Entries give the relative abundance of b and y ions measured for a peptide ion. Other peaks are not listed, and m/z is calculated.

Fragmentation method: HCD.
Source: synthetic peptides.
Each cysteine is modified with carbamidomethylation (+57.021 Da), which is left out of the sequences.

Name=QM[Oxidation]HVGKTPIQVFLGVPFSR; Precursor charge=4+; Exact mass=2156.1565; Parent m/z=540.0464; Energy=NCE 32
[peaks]
m/z 175.119 intensiteit 0.11 y1
m/z 253.640 intensiteit 0.67 y4^2
m/z 262.151 intensiteit 0.06 y2
m/z 409.219 intensiteit 0.27 y3
m/z 506.272 intensiteit 1.00 y4
m/z 512.229 intensiteit 0.04 b4
m/z 568.798 intensiteit 0.05 b10^2
m/z 605.341 intensiteit 0.06 y5
m/z 618.332 intensiteit 0.10 b11^2
m/z 662.362 intensiteit 0.27 y6
m/z 691.866 intensiteit 0.09 b12^2
m/z 748.408 intensiteit 0.03 b13^2
m/z 775.446 intensiteit 0.09 y7
m/z 776.919 intensiteit 0.13 b14^2
m/z 895.445 intensiteit 0.09 b8
END

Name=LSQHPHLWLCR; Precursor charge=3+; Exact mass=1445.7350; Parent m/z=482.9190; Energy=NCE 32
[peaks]
m/z 175.119 intensiteit 0.16 y1
m/z 201.123 intensiteit 0.14 b2
m/z 335.150 intensiteit 0.29 y2
m/z 350.680 intensiteit 0.07 b6^2
m/z 374.202 intensiteit 0.03 y5^2
m/z 442.732 intensiteit 0.23 y6^2
m/z 448.234 intensiteit 0.36 y3
m/z 466.241 intensiteit 0.10 b4
m/z 491.258 intensiteit 0.39 y7^2
m/z 500.262 intensiteit 0.10 b8^2
m/z 559.787 intensiteit 0.22 y8^2
m/z 563.294 intensiteit 0.04 b5
m/z 623.817 intensiteit 0.03 y9^2
m/z 634.313 intensiteit 0.60 y4
m/z 667.333 intensiteit 0.84 y10^2
m/z 700.353 intensiteit 0.17 b6
m/z 747.397 intensiteit 0.48 y5
m/z 813.437 intensiteit 0.03 b7
m/z 884.456 intensiteit 0.27 y6
m/z 981.509 intensiteit 1.00 y7
m/z 999.516 intensiteit 0.03 b8
m/z 1118.568 intensiteit 0.04 y8
END

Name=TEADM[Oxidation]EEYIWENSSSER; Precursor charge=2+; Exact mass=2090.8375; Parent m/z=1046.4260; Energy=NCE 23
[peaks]
m/z 175.119 intensiteit 0.02 y1
m/z 231.098 intensiteit 0.02 b2
m/z 391.194 intensiteit 0.06 y3
m/z 417.162 intensiteit 0.02 b4
m/z 478.226 intensiteit 0.09 y4
m/z 564.197 intensiteit 0.03 b5
m/z 565.258 intensiteit 0.11 y5
m/z 679.301 intensiteit 0.24 y6
m/z 693.240 intensiteit 0.08 b6
m/z 808.343 intensiteit 0.37 y7
m/z 822.282 intensiteit 0.17 b7
m/z 838.349 intensiteit 0.02 y13^2
m/z 895.862 intensiteit 0.02 y14^2
m/z 931.381 intensiteit 0.17 y15^2
m/z 985.346 intensiteit 0.19 b8
m/z 994.422 intensiteit 1.00 y8
m/z 1098.430 intensiteit 0.48 b9
m/z 1107.506 intensiteit 0.26 y9
m/z 1270.570 intensiteit 0.25 y10
m/z 1284.509 intensiteit 0.12 b10
m/z 1399.612 intensiteit 0.07 y11
m/z 1413.552 intensiteit 0.06 b11
m/z 1527.594 intensiteit 0.02 b12
m/z 1528.655 intensiteit 0.06 y12
END

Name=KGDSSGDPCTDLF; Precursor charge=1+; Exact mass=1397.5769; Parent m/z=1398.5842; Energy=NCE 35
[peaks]
m/z 186.124 intensiteit 0.01 b2
m/z 279.170 intensiteit 0.01 y2
m/z 301.151 intensiteit 0.05 b3
m/z 388.183 intensiteit 0.02 b4
m/z 475.215 intensiteit 0.03 b5
m/z 495.245 intensiteit 0.01 y4
m/z 532.236 intensiteit 0.05 b6
m/z 647.263 intensiteit 1.00 b7
m/z 655.276 intensiteit 0.01 y5
m/z 744.316 intensiteit 0.02 b8
m/z 752.328 intensiteit 0.32 y6
m/z 867.355 intensiteit 0.01 y7
m/z 904.346 intensiteit 0.05 b9
m/z 924.377 intensiteit 0.01 y8
m/z 1005.394 intensiteit 0.03 b10
m/z 1011.409 intensiteit 0.01 y9
m/z 1098.441 intensiteit 0.01 y10
m/z 1120.421 intensiteit 0.10 b11
m/z 1233.505 intensiteit 0.05 b12
m/z 1270.489 intensiteit 0.01 y12
END

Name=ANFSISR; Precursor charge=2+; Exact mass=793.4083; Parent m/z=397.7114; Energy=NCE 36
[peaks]
m/z 175.119 intensiteit 0.56 y1
m/z 186.087 intensiteit 0.49 b2
m/z 262.151 intensiteit 0.44 y2
m/z 333.156 intensiteit 0.02 b3
m/z 375.235 intensiteit 0.65 y3
m/z 420.188 intensiteit 0.01 b4
m/z 462.267 intensiteit 1.00 y4
m/z 609.336 intensiteit 0.61 y5
m/z 723.378 intensiteit 0.06 y6
END

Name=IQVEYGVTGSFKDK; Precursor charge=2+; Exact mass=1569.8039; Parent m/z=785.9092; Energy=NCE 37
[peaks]
m/z 147.113 intensiteit 0.24 y1
m/z 242.150 intensiteit 1.00 b2
m/z 341.218 intensiteit 0.20 b3
m/z 390.235 intensiteit 0.11 y3
m/z 624.335 intensiteit 0.06 y5
m/z 681.357 intensiteit 0.20 y6
m/z 782.404 intensiteit 0.47 y7
m/z 938.494 intensiteit 0.36 y9
m/z 1101.557 intensiteit 0.25 y10
m/z 1230.600 intensiteit 0.20 y11
m/z 1329.668 intensiteit 0.24 y12
END

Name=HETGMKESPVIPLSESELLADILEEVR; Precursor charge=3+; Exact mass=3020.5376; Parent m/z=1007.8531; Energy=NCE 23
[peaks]
m/z 175.119 intensiteit 0.18 y1
m/z 267.109 intensiteit 0.12 b2
m/z 274.187 intensiteit 0.12 y2
m/z 368.156 intensiteit 0.02 b3
m/z 403.230 intensiteit 0.18 y3
m/z 450.698 intensiteit 0.01 b8^2
m/z 499.224 intensiteit 0.02 b9^2
m/z 532.273 intensiteit 0.38 y4
m/z 548.758 intensiteit 0.11 b10^2
m/z 556.218 intensiteit 0.05 b5
m/z 585.840 intensiteit 0.02 y10^2
m/z 605.300 intensiteit 0.79 b11^2
m/z 645.357 intensiteit 0.27 y5
m/z 653.827 intensiteit 0.10 b12^2
m/z 684.313 intensiteit 0.01 b6
m/z 710.369 intensiteit 0.25 b13^2
m/z 753.885 intensiteit 0.12 b14^2
m/z 758.441 intensiteit 0.16 y6
m/z 801.915 intensiteit 0.02 y14^2
m/z 813.356 intensiteit 0.02 b7
m/z 818.406 intensiteit 0.27 b15^2
m/z 861.922 intensiteit 0.17 b16^2
m/z 873.468 intensiteit 0.57 y7
m/z 900.388 intensiteit 0.06 b8
m/z 906.983 intensiteit 0.81 y16^2
m/z 926.443 intensiteit 0.51 b17^2
m/z 944.505 intensiteit 1.00 y8
m/z 963.525 intensiteit 0.09 y17^2
m/z 982.985 intensiteit 0.84 b18^2
m/z 1039.527 intensiteit 0.77 b19^2
m/z 1057.589 intensiteit 0.52 y9
m/z 1061.586 intensiteit 0.05 y19^2
m/z 1075.046 intensiteit 0.47 b20^2
m/z 1096.509 intensiteit 0.06 b10
m/z 1132.559 intensiteit 0.14 b21^2
m/z 1170.673 intensiteit 0.26 y10
m/z 1189.101 intensiteit 0.17 b22^2
m/z 1209.593 intensiteit 0.53 b11
m/z 1245.643 intensiteit 0.16 b23^2
m/z 1299.715 intensiteit 0.11 y11
m/z 1310.165 intensiteit 0.06 b24^2
m/z 1374.686 intensiteit 0.05 b25^2
m/z 1378.225 intensiteit 0.06 y25^2
m/z 1386.747 intensiteit 0.13 y12
m/z 1419.730 intensiteit 0.03 b13
m/z 1424.220 intensiteit 0.08 b26^2
m/z 1515.790 intensiteit 0.06 y13
m/z 1602.822 intensiteit 0.08 y14
m/z 1812.959 intensiteit 0.14 y16
END

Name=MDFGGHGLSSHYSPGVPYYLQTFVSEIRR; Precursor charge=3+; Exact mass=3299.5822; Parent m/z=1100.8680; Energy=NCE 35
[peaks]
m/z 175.119 intensiteit 0.42 y1
m/z 247.075 intensiteit 0.11 b2
m/z 380.227 intensiteit 0.04 y6^2
m/z 444.304 intensiteit 0.16 y3
m/z 453.761 intensiteit 0.07 y7^2
m/z 504.285 intensiteit 0.11 y8^2
m/z 563.740 intensiteit 0.05 b11^2
m/z 568.315 intensiteit 0.09 y9^2
m/z 624.857 intensiteit 0.13 y10^2
m/z 645.245 intensiteit 0.28 b6
m/z 660.379 intensiteit 0.09 y5
m/z 688.788 intensiteit 0.12 b13^2
m/z 702.266 intensiteit 0.20 b7
m/z 706.388 intensiteit 0.11 y11^2
m/z 759.447 intensiteit 0.09 y6
m/z 765.825 intensiteit 0.11 b15^2
m/z 787.920 intensiteit 0.05 y12^2
m/z 815.350 intensiteit 0.34 b8
m/z 815.359 intensiteit 0.34 b16^2
m/z 836.446 intensiteit 1.00 y13^2
m/z 902.383 intensiteit 0.08 b9
m/z 906.516 intensiteit 0.06 y7
m/z 945.417 intensiteit 0.09 b18^2
m/z 963.018 intensiteit 0.60 y16^2
m/z 1006.534 intensiteit 0.29 y17^2
m/z 1007.563 intensiteit 0.30 y8
m/z 1088.065 intensiteit 0.26 y18^2
m/z 1126.474 intensiteit 0.13 b11
m/z 1156.595 intensiteit 0.17 y19^2
m/z 1200.111 intensiteit 0.20 y20^2
m/z 1243.627 intensiteit 0.32 y21^2
m/z 1289.537 intensiteit 0.13 b12
m/z 1300.169 intensiteit 0.11 y22^2
m/z 1328.680 intensiteit 0.39 y23^2
m/z 1376.569 intensiteit 0.12 b13
m/z 1671.885 intensiteit 0.11 y13
END

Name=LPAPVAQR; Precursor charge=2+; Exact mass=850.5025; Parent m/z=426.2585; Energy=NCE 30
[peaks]
m/z 175.119 intensiteit 0.09 y1
m/z 211.144 intensiteit 0.27 b2
m/z 282.181 intensiteit 0.08 b3
m/z 285.672 intensiteit 0.74 y5^2
m/z 321.190 intensiteit 0.06 y6^2
m/z 369.716 intensiteit 0.48 y7^2
m/z 374.215 intensiteit 0.07 y3
m/z 379.234 intensiteit 0.03 b4
m/z 473.283 intensiteit 0.09 y4
m/z 570.336 intensiteit 1.00 y5
m/z 641.373 intensiteit 0.53 y6
m/z 738.426 intensiteit 0.25 y7
END

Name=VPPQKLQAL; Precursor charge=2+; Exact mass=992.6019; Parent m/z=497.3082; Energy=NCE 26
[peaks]
m/z 132.102 intensiteit 0.01 y1
m/z 197.128 intensiteit 0.19 b2
m/z 203.139 intensiteit 0.02 y2
m/z 294.181 intensiteit 0.01 b3
m/z 331.198 intensiteit 0.01 y3
m/z 396.242 intensiteit 0.01 b7^2
m/z 399.248 intensiteit 0.11 y7^2
m/z 422.240 intensiteit 0.01 b4
m/z 431.761 intensiteit 0.02 b8^2
m/z 444.282 intensiteit 0.01 y4
m/z 447.774 intensiteit 1.00 y8^2
m/z 550.335 intensiteit 0.01 b5
m/z 572.377 intensiteit 0.01 y5
m/z 663.419 intensiteit 0.01 b6
m/z 700.435 intensiteit 0.01 y6
m/z 791.477 intensiteit 0.02 b7
m/z 797.488 intensiteit 0.56 y7
m/z 862.515 intensiteit 0.01 b8
m/z 894.541 intensiteit 0.03 y8
END

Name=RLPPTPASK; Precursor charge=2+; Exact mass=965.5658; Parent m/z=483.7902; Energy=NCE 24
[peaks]
m/z 147.113 intensiteit 0.41 y1
m/z 234.145 intensiteit 0.53 y2
m/z 270.192 intensiteit 0.23 b2
m/z 331.703 intensiteit 0.11 b6^2
m/z 402.235 intensiteit 0.68 y4
m/z 410.737 intensiteit 0.08 b8^2
m/z 565.346 intensiteit 1.00 b5
m/z 697.388 intensiteit 0.30 y7
m/z 733.436 intensiteit 0.67 b7
m/z 810.472 intensiteit 0.13 y8
m/z 820.468 intensiteit 0.64 b8
END

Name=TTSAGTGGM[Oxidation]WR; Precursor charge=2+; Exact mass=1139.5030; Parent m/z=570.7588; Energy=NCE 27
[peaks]
m/z 203.103 intensiteit 0.55 b2
m/z 290.135 intensiteit 0.08 b3
m/z 311.642 intensiteit 0.02 y5^2
m/z 361.172 intensiteit 0.04 b4
m/z 361.198 intensiteit 0.02 y2
m/z 362.166 intensiteit 0.03 y6^2
m/z 390.677 intensiteit 0.04 y7^2
m/z 418.193 intensiteit 0.02 b5
m/z 426.195 intensiteit 0.05 y8^2
m/z 469.711 intensiteit 0.13 y9^2
m/z 508.234 intensiteit 0.03 y3
m/z 519.241 intensiteit 0.02 b6
m/z 520.235 intensiteit 0.07 y10^2
m/z 565.255 intensiteit 0.11 y4
m/z 622.277 intensiteit 0.52 y5
m/z 723.324 intensiteit 0.29 y6
m/z 780.346 intensiteit 1.00 y7
m/z 851.383 intensiteit 0.41 y8
m/z 938.415 intensiteit 0.86 y9
m/z 1039.463 intensiteit 0.02 y10
END

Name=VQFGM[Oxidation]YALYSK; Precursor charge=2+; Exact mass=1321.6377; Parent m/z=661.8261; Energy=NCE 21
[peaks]
m/z 147.113 intensiteit 0.02 y1
m/z 228.134 intensiteit 0.74 b2
m/z 234.145 intensiteit 0.10 y2
m/z 375.203 intensiteit 0.08 b3
m/z 397.208 intensiteit 0.11 y3
m/z 510.292 intensiteit 0.05 y4
m/z 548.263 intensiteit 0.13 y9^2
m/z 579.260 intensiteit 0.02 b5
m/z 581.329 intensiteit 0.02 y5
m/z 612.292 intensiteit 0.19 y10^2
m/z 744.393 intensiteit 0.06 y6
m/z 813.360 intensiteit 0.02 b7
m/z 891.428 intensiteit 0.03 y7
m/z 926.444 intensiteit 0.03 b8
m/z 948.450 intensiteit 0.24 y8
m/z 1089.507 intensiteit 0.05 b9
m/z 1095.518 intensiteit 1.00 y9
m/z 1223.577 intensiteit 0.02 y10
END

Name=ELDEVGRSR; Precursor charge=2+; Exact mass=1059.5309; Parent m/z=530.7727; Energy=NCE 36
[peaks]
m/z 175.119 intensiteit 0.14 y1
m/z 238.140 intensiteit 0.03 y4^2
m/z 243.134 intensiteit 0.07 b2
m/z 262.151 intensiteit 0.12 y2
m/z 287.675 intensiteit 0.35 y5^2
m/z 352.196 intensiteit 1.00 y6^2
m/z 358.161 intensiteit 0.08 b3
m/z 409.709 intensiteit 0.18 y7^2
m/z 418.252 intensiteit 0.05 y3
m/z 466.251 intensiteit 0.44 y8^2
m/z 475.274 intensiteit 0.12 y4
m/z 487.203 intensiteit 0.05 b4
m/z 574.342 intensiteit 0.09 y5
m/z 586.272 intensiteit 0.01 b5
m/z 703.385 intensiteit 0.07 y6
m/z 799.394 intensiteit 0.05 b7
m/z 818.411 intensiteit 0.15 y7
m/z 886.427 intensiteit 0.08 b8
END